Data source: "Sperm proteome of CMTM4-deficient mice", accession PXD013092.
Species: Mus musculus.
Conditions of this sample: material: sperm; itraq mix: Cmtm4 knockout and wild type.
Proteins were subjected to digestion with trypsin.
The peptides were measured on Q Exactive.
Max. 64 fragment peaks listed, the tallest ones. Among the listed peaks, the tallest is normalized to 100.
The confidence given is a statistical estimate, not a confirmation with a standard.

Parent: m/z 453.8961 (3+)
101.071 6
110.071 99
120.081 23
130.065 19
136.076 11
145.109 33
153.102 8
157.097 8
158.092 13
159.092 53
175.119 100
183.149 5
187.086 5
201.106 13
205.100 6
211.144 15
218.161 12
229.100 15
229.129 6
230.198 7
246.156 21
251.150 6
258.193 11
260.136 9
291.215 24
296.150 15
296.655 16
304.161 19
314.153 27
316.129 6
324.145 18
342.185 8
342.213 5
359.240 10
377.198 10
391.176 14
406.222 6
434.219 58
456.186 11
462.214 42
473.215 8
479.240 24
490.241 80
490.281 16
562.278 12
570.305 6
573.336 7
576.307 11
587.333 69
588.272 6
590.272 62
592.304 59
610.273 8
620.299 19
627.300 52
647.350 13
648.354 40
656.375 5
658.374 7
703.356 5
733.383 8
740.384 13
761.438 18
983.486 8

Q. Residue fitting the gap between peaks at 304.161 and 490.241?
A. Spacing 186.080 -> tryptophan (W), residue mass 186.079.

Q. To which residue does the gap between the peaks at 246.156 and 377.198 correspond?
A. The gap comes to 131.042. The residue that fits is methionine (M), residue mass 131.040.

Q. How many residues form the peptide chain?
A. The peptide has 9 residues.

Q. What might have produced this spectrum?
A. (+144.10)-TMGWLHWER (secure)

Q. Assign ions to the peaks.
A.
110.071 imm. H
145.109 intact tag
158.092 y1-NH3
159.092 imm. W
175.119 y1
218.161 a1
246.156 b1
251.150 internal-LH
296.150 internal-HW-CO
304.161 y2
314.153 y4^2
316.129 internal-WE
324.145 internal-HW
377.198 b2
406.222 a3
434.219 b3
473.215 y3-NH3
490.241 y3
592.304 a4
610.273 y4-NH3
620.299 b4
627.300 y4
733.383 b5
740.384 y5
983.486 y7

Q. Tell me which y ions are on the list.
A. y1, y2, y3, y4, y5 and y7.